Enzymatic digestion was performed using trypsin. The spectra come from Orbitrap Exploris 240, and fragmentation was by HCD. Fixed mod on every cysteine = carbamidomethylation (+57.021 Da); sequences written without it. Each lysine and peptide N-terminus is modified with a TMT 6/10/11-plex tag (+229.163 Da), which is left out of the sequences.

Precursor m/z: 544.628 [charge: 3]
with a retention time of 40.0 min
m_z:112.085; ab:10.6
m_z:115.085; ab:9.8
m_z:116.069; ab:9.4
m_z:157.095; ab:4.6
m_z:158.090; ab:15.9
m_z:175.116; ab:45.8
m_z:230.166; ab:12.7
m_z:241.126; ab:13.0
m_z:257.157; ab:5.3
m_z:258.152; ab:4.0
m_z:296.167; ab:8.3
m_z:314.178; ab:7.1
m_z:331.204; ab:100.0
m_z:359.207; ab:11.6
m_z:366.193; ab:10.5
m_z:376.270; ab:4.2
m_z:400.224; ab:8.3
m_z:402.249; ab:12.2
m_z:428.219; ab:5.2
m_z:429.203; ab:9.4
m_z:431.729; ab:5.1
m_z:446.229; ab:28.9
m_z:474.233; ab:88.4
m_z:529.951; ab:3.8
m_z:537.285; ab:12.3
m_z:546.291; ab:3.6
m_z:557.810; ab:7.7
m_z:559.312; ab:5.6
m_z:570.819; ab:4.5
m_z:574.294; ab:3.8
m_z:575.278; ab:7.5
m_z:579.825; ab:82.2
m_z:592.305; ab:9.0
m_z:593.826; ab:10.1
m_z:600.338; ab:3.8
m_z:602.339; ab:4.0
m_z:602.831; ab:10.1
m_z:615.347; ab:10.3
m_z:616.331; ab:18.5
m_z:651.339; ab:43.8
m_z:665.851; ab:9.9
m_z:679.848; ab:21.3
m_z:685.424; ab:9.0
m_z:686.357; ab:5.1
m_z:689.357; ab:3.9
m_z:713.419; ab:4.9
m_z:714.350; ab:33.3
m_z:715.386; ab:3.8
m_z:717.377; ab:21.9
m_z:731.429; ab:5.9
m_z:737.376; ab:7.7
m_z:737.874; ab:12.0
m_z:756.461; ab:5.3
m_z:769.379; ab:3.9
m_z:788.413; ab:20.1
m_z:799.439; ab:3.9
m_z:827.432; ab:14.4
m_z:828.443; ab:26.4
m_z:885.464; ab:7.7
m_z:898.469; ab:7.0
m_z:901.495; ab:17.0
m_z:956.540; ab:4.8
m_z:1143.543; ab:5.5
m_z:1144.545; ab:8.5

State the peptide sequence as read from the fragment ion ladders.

The precursor m/z of 544.628 at charge 3+ translates to a neutral mass of 1630.862 Da.

For the y series, read from the C-terminus and start from water plus a proton (19.018):
y1 175.116: +156.098 = R
y? 331.204: +156.088 = tentatively R, or G + V, order unknown
y? 446.229: +115.025 = D
y? 559.312: +113.083 = L/I
y? 616.331: +57.019 = G
y? 717.377: +101.046 = T
y? 788.413: +71.036 = A
y? 901.495: +113.082 = L/I
Final y -> MH+: 730.37 = a stretch that the mass alone does not identify

b ions in order from the N-terminus, measured from a proton (1.007):
b1 359.207: +358.200 = E with the terminal +229.16
b2 474.233: +115.026 = D
b3 575.278: +101.045 = T

Joining the ladders at b 575.278 and y 901.495: 156.10 = R

That gives EDTRLATGLD<gap 156.088>R; these steps do not settle the rest. Mass does not tell L from I, so L stands for either.

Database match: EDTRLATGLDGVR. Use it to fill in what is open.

GV weighs 156.090, for the gap of 156.088.
Total: 1630.884 Da calculated, 1630.862 Da from the precursor.

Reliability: near certain, 99%
Annotation: y1 (175.116) | y3 (331.204) | y4 (446.229) | y5 (559.312) | y6 (616.331) | y7 (717.377) | y8 (788.413) | y9 (901.495) | y11^2 (579.825) | b1 (359.207) | b2 (474.233) | b3 (575.278) | b4^2 (366.193) | b8^2 (537.285) | b9^2 (593.826) | b10^2 (651.339) | b11^2 (679.848) | y1-17 (158.090) | y2-17 (257.157) | y3-17 (314.178) | y4-18 (428.219) | y4-17 (429.203) | y11-18^2 (570.819) | b4-17 (714.350) | b5-17 (827.432) | b6-17 (898.469) | int GV (157.095) | int TR (258.152) | immonium R-17 (112.085) | tag ion (230.166)